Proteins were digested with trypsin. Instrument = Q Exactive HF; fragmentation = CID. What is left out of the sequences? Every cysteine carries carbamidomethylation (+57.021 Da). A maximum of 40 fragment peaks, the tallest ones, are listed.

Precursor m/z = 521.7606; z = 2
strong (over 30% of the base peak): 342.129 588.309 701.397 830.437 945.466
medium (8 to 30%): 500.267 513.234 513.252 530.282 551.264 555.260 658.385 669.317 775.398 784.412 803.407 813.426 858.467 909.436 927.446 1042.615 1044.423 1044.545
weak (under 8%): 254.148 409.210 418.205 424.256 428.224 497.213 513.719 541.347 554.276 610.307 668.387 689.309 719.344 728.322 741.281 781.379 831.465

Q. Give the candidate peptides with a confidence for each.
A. PDELGLENR [near certain, 99%]

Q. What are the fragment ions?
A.
418.21	y3
588.31	y5
701.40	y6
830.44	y7
945.47	y8
342.13	b3
927.45	y8-H2O
513.25	precursor-NH3++

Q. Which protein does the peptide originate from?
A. La-related protein 4 (Larp4, Q8BWW4), residues 490 to 498.

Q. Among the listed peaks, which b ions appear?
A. b3.